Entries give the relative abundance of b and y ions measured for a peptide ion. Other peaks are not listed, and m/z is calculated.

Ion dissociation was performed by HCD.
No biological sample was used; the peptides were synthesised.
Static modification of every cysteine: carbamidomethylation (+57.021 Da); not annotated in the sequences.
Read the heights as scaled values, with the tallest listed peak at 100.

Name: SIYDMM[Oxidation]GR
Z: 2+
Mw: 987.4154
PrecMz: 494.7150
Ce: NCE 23
mz: [175.1190, 201.1234, 232.1404, 255.6118, 364.1867, 379.1758, 394.6569, 451.1989, 479.2137, 510.2163, 625.2432, 788.3066]
ab: [0.2, 31.5, 1.7, 0.3, 2.5, 2.6, 31.4, 2.0, 1.5, 9.9, 20.0, 100.0]
ann: ["y(1)", "b(2)", "y(2)", "y(4)++", "b(3)", "y(3)", "y(6)++", "y(7)++", "b(4)", "y(4)", "y(5)", "y(6)"]

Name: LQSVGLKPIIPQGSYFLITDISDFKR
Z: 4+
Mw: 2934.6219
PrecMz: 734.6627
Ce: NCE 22
mz: [175.1190, 225.6448, 242.1499, 303.2139, 329.1819, 383.2163, 412.2554, 428.2504, 440.7298, 450.2823, 468.7975, 485.2718, 491.2536, 525.3395, 547.7957, 565.3093, 573.8659, 598.3559, 604.3377, 629.6597, 637.8952, 652.3413, 666.4059, 667.3544, 677.8719, 737.4000, 759.4036, 765.4254, 780.0984, 802.9196, 817.7930, 831.4303, 836.8002, 869.8230, 880.4523, 895.4596, 898.8337, 936.5877, 941.5199, 943.9860, 981.5000, 1000.5280, 1049.6718, 1094.5841, 1105.5964]
ab: [0.7, 0.3, 40.8, 0.1, 6.3, 0.9, 0.6, 2.7, 0.3, 0.7, 2.6, 0.8, 1.0, 10.0, 0.6, 0.4, 1.4, 5.6, 0.6, 100.0, 0.8, 1.3, 0.3, 3.1, 1.3, 2.0, 0.7, 1.0, 2.1, 1.0, 0.8, 4.9, 9.5, 5.4, 0.8, 2.1, 43.2, 4.0, 0.9, 31.7, 1.3, 0.7, 15.1, 0.5, 1.8]
ann: ["y(1)", "y(3)++", "b(2)", "y(2)", "b(3)", "y(6)++", "b(8)++", "b(4)", "y(7)++", "y(3)", "b(9)++", "b(5)", "y(8)++", "b(10)++", "y(9)++", "y(4)", "b(11)++", "b(6)", "y(10)++", "y(16)+++", "b(12)++", "y(5)", "b(13)++", "y(17)+++", "y(11)++", "y(19)+++", "y(12)++", "y(6)", "y(20)+++", "y(13)++", "y(21)+++", "y(14)++", "y(22)+++", "y(23)+++", "y(7)", "y(15)++", "y(24)+++", "b(9)", "y(25)+++", "y(16)++", "y(8)", "y(17)++", "b(10)", "y(9)", "y(19)++"]

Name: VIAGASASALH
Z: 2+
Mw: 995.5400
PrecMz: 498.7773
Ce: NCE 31
mz: [156.0768, 213.1598, 269.1608, 284.1969, 293.1532, 328.6718, 340.1979, 341.2183, 357.1825, 392.7010, 412.2554, 427.2299, 449.2431, 498.2671, 499.2875, 570.3246, 585.2991, 656.3362, 713.3577, 728.3937, 784.3948, 841.4778, 897.4789]
ab: [32.4, 89.2, 19.3, 10.9, 0.9, 1.8, 8.3, 3.7, 0.6, 2.5, 0.8, 10.6, 2.4, 13.6, 3.0, 0.2, 21.4, 8.3, 30.6, 0.3, 100.0, 0.2, 3.5]
ann: ["y(1)", "b(2)", "y(2)", "b(3)", "y(6)++", "y(7)++", "y(3)", "b(4)", "y(8)++", "y(9)++", "b(5)", "y(4)", "y(10)++", "y(5)", "b(6)", "b(7)", "y(6)", "y(7)", "y(8)", "b(9)", "y(9)", "b(10)", "y(10)"]

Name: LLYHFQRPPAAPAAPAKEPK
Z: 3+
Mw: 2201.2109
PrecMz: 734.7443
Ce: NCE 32
mz: [147.1128, 227.1754, 244.1656, 373.2082, 454.7636, 527.2977, 622.8535, 647.8564, 669.3930, 674.3661, 696.3828, 700.9041, 731.9013, 764.9333, 767.4199, 838.4676, 851.4648, 906.9970, 908.5200, 958.5258, 980.0336, 988.5287, 1294.7054, 1533.8325]
ab: [17.4, 18.0, 100.0, 6.8, 13.2, 10.9, 7.1, 14.4, 21.8, 7.1, 9.0, 7.4, 9.9, 14.8, 20.9, 48.0, 6.9, 28.8, 21.4, 13.3, 21.6, 23.8, 10.7, 12.9]
ann: ["y(1)", "b(2)", "y(2)", "y(3)", "y(9)++", "b(4)", "y(13)++", "b(11)++", "y(6)", "b(5)", "b(12)++", "y(14)++", "b(13)++", "y(15)++", "b(14)++", "y(16)++", "b(16)++", "y(17)++", "y(9)", "b(7)", "b(18)++", "y(18)++", "b(11)", "b(14)"]

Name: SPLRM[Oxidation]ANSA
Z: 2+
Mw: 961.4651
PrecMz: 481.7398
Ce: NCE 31
mz: [177.0870, 185.0921, 291.1299, 301.1600, 336.6785, 393.7000, 437.2160, 438.2238, 454.2773, 601.3126, 665.3035, 672.3497, 778.3876, 786.3927, 873.4247, 875.4404]
ab: [100.0, 53.0, 8.2, 8.2, 17.4, 65.1, 32.5, 38.7, 18.7, 35.0, 28.1, 53.2, 32.9, 87.4, 8.6, 8.9]
ann: ["y(2)", "b(2)", "y(3)", "b(5)++", "b(6)++", "b(7)++", "b(8)++", "y(8)++", "b(4)", "b(5)", "y(6)", "b(6)", "y(7)", "b(7)", "b(8)", "y(8)"]

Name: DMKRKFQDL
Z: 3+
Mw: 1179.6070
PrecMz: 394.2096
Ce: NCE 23
mz: [132.1019, 247.0747, 247.1288, 330.1865, 375.1874, 403.7207, 403.7296, 467.7500, 525.2635, 531.2708, 533.2973, 659.3657, 806.4341]
ab: [17.4, 1.6, 6.5, 0.3, 0.6, 2.8, 2.8, 31.9, 100.0, 0.6, 6.9, 0.7, 0.6]
ann: ["y(1)", "b(2)", "y(2)", "b(5)++", "y(3)", "b(6)++", "y(6)++", "b(7)++", "b(8)++", "b(4)", "y(8)++", "b(5)", "b(6)"]

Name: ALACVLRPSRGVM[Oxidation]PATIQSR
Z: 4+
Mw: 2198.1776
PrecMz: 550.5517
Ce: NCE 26
mz: [175.1190, 185.1284, 256.1656, 302.6743, 390.2096, 392.7285, 416.1962, 476.5919, 503.2936, 524.6193, 532.6218, 562.3140, 566.3044, 595.3369, 604.3413, 616.3324, 648.6804, 672.3594, 708.3748, 710.0541, 714.3842, 772.4312, 848.9529]
ab: [0.2, 11.1, 1.0, 0.2, 0.5, 0.6, 0.3, 1.7, 0.7, 0.4, 0.5, 1.3, 0.5, 2.3, 4.4, 1.6, 14.2, 100.0, 2.6, 9.3, 1.9, 0.4, 0.3]
ann: ["y(1)", "b(2)", "b(3)", "y(5)++", "y(3)", "b(7)++", "b(4)", "b(13)+++", "y(4)", "y(14)+++", "b(15)+++", "y(15)+++", "b(16)+++", "y(16)+++", "y(5)", "y(11)++", "y(17)+++", "y(18)+++", "y(13)++", "y(19)+++", "b(13)++", "y(7)", "b(16)++"]

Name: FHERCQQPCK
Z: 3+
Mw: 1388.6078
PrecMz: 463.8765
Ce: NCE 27
mz: [147.1128, 285.1346, 404.1962, 429.6874, 493.7167, 553.2475, 621.7770]
ab: [6.2, 33.0, 28.4, 7.8, 31.5, 100.0, 44.2]
ann: ["y(1)", "b(2)", "y(3)", "b(6)++", "b(7)++", "y(8)++", "y(9)++"]

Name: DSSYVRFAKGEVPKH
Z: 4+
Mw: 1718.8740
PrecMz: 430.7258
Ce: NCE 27
mz: [156.0768, 191.1159, 203.0663, 240.6501, 284.1717, 333.6821, 381.2245, 390.2244, 397.7296, 423.2472, 433.2481, 477.6016, 480.2929, 506.6123, 506.7823, 535.6230, 584.8329, 609.3355, 620.8015, 634.3671, 666.3569, 715.8988]
ab: [59.6, 2.2, 14.7, 2.5, 1.1, 4.0, 14.3, 4.8, 3.4, 11.0, 0.8, 29.0, 2.9, 100.0, 2.6, 28.0, 0.9, 1.6, 1.2, 4.7, 7.8, 2.7]
ann: ["y(1)", "y(3)++", "b(2)", "y(4)++", "y(2)", "y(6)++", "y(3)", "y(10)+++", "y(7)++", "y(11)+++", "y(8)++", "y(12)+++", "y(4)", "y(13)+++", "y(9)++", "y(14)+++", "y(10)++", "y(5)", "b(11)++", "y(11)++", "y(6)", "y(12)++"]